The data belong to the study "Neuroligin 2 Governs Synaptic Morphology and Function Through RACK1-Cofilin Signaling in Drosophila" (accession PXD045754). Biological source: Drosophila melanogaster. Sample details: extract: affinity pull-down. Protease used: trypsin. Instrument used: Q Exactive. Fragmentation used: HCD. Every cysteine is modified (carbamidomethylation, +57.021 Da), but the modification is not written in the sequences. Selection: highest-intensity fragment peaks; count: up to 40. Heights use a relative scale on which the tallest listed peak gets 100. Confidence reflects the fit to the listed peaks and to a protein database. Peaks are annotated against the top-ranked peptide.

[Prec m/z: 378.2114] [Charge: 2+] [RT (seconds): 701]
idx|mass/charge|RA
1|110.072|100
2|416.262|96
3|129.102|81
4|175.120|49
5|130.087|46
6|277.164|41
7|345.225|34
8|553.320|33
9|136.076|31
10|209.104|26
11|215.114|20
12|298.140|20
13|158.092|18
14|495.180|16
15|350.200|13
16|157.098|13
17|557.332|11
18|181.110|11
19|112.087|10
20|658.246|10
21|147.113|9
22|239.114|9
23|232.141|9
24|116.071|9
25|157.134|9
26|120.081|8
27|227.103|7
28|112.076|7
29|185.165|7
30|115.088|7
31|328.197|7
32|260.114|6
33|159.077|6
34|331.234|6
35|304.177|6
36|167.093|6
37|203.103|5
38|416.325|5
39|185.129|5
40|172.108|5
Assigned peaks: 175.120: y1 +R, 232.141: y2 +G, 345.225: y3 +L, 416.262: y4 +A, 553.320: y5 +H, 277.164: y5++, 203.103: b2 +TT, 158.092: y1-NH3, 215.114: y2-NH3, 328.197: y3-NH3, 157.134: internal-AL-CO, 181.110: internal-HA-CO, 185.129: internal-AL, 209.104: internal-HA, 239.114: internal-TH, 110.072: Imm-H, 112.087: Imm-R-NH3
Best match: TTHALGR
P(correct): 98%
Other candidates: n/a
Elemental formula: C31H54N12O10
Precursor mass error: -0.4 ppm
Explained intensity: 59%
Cleavages seen: 5 of 6
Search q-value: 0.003